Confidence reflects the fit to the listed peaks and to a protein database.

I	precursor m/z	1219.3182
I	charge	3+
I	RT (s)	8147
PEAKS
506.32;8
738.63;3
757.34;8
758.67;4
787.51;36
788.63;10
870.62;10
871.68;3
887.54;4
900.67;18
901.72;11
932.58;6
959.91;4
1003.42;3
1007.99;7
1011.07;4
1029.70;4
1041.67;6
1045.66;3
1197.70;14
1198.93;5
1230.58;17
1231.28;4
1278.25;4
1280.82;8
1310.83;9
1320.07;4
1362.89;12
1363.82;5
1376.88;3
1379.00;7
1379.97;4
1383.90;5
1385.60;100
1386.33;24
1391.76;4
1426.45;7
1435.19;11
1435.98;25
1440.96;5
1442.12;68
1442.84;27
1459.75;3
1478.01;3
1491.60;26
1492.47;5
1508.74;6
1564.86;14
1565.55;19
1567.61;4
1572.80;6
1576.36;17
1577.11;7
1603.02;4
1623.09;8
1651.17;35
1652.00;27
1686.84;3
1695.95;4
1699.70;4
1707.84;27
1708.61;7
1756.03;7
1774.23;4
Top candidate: NQLGDFVLPIAAIRGEGTSNEYLPAEIPALPSFR
Chance of being right: 90%
Mods: none
Explained intensity: 55%
Bond coverage: 13 of 33
From protein: AMP nucleosidase (amn, Q6MNL5)
Location: 102-135
Protein's organism: Bdellovibrio bacteriovorus
Neutral mass: 3654.933 Da
Residues the ladder does not order: N1-Q2, G4-D5, P9-N20, E21-Y22, P24-A25, P28-L30, P31-R34
Marked peaks:
1385.60 → y26²⁺
1442.12 → y27²⁺
787.51 → y7
1651.17 → y31²⁺
1707.84 → y32²⁺
1491.60 → y28²⁺
900.67 → y8
1230.58 → b23²⁺
1197.70 → y11
1564.86 → y29²⁺
1435.19 → b27²⁺
901.72 → y8+i
788.63 → y7+i
1310.83 → y12
506.32 → y4
757.34 → b7-NH3
1029.70 → y9
887.54 → b8
1603.02 → y14

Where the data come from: Sample details: organism: Bdellovibrio bacteriovorus; material: cells; extract: sucrose gradient top fraction (soluble cytosolic proteins); method: LTQ Orbitrap Velos, CID, 120 min stepped gradient. The sample was digested using trypsin. The technique used to fragment the peptides was CID. Low-resolution MS/MS; allow 0.5 m/z on fragment masses.